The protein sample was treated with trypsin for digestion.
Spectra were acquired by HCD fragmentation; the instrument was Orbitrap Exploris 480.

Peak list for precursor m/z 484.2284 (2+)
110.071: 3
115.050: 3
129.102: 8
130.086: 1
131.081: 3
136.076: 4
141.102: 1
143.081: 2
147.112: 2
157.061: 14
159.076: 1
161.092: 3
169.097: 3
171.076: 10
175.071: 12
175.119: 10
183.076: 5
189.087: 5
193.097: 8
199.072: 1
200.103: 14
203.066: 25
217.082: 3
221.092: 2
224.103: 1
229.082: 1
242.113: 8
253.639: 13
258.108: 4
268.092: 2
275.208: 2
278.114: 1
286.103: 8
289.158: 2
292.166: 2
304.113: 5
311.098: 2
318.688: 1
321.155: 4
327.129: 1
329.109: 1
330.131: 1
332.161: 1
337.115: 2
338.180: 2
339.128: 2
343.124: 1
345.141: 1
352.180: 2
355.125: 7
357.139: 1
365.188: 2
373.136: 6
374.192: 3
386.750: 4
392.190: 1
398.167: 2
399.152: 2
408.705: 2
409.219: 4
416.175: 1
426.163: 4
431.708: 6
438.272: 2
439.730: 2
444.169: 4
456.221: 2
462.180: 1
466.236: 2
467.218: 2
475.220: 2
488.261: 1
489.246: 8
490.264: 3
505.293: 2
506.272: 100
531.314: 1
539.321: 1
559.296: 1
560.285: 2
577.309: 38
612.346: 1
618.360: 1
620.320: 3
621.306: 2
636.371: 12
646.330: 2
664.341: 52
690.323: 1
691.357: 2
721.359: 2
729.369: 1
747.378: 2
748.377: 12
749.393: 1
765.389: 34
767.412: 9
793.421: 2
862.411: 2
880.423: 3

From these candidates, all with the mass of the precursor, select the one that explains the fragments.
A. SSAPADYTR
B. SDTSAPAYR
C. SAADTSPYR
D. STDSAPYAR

B; SDTSAPAYR. Count of matched b and y ions: 3 for A, 13 for B, 5 for C and 11 for D.

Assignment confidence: firm
Ion assignments:
internal SA-28 131.081
imm(Y) 136.076
internal AP-28 141.102
internal SA 159.076
internal TS-28 161.092
internal AP 169.097
internal TS-18 171.076
a(2) 175.071
y(1) 175.119
internal TS 189.087
internal DT-18 199.072
b(2) 203.066
internal DT 217.082
y(4)(2+) 253.639
b(3)-18 286.103
y(5)(2+) 289.158
b(3) 304.113
y(2)-17 321.155
internal PAY 332.161
y(2) 338.180
b(4)-18 373.136
y(7)-18(2+) 374.192
y(3)-17 392.190
y(3) 409.219
y(8)-18(2+) 431.708
b(5)-18 444.169
b(5) 462.180
precursor-18(2+) 475.220
y(4)-18 488.261
y(4)-17 489.246
y(4) 506.272
y(5)-17 560.285
y(5) 577.309
y(6)-18 646.330
y(6) 664.341
y(7)-18 747.378
y(7) 765.389
y(8)-18 862.411
y(8) 880.423
Probable co-eluting peptide: AQMPTYKK/2 at m/z 483.76, with y(1) 147.112, b(2) 200.103, y(2) 275.208, y(3) 438.272, y(4) 539.321, y(5) 636.371, y(6) 767.412